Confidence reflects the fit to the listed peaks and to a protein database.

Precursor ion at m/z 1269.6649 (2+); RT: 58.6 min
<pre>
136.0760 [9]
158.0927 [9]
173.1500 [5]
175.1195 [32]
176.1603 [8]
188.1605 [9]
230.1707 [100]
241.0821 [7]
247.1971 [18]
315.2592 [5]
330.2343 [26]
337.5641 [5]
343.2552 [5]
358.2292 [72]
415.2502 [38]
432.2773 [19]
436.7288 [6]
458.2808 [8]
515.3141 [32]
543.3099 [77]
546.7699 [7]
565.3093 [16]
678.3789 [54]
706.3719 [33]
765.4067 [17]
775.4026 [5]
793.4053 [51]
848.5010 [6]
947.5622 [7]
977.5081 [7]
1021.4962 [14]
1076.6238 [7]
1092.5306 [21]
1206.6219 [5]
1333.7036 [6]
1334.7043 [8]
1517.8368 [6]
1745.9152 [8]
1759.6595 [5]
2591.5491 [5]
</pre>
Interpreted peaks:
| m/z | ion |
|---|---|
| 175.1195 | y(1) |
| 565.3093 | y(5) |
| 848.5010 | y(8) |
| 947.5622 | y(9) |
| 1333.7036 | y(12) |
| 1517.8368 | y(14) |
| 1745.9152 | y(16) |
| 358.2292 | b(1) |
| 415.2502 | b(2) |
| 543.3099 | b(3) |
| 706.3719 | b(4) |
| 793.4053 | b(5) |
| 1021.4962 | b(7) |
| 1092.5306 | b(8) |
| 158.0927 | y(1)-NH3 |
| 775.4026 | b(5)-H2O |
| 330.2343 | a(1) |
| 515.3141 | a(3) |
| 678.3789 | a(4) |
| 765.4067 | a(5) |
| 136.0760 | immonium Y |
| 230.1707 | tag ion |
| 1334.7043 | y(12) isotope |
Sequence: (+229.16)-QGQYSPMAIEEQVAVIYAGVR
Posterior probability: 0.99
Modifications: a TMT 6/10/11-plex tag on the N-terminus; Molecular formula: C110[13C]4H181N28[15N]O34S; Calculated monoisotopic mass: 2537.3151 Da; Explained intensity: 83%; Bonds covered: 12 of 20; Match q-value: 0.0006; Protein match: ATP synthase F(1) complex subunit alpha, mitochondrial (Atp5f1a, Q03265); Protein positions: 473-493; Taxon: Mus musculus; Neutral mass: 2537.315 Da; Order not shown by the fragments: P6-M7, E10-Q12, A14-I16, Y17-V20

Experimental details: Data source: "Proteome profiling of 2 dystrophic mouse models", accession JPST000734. Sampled organism(s): Mus musculus. Conditions of this sample: strain: C57BL/6 background; material: tibialis anterior muscle; health: mixed: healthy and Duchenne muscular dystrophy models; time: 80 weeks of age; multiplexed genotypes: wild type, mdx, mdx52 (3 mice each); fraction: IEF fraction 53. Peptides were generated by digestion with trypsin. Run on Q Exactive, fragmented with HCD.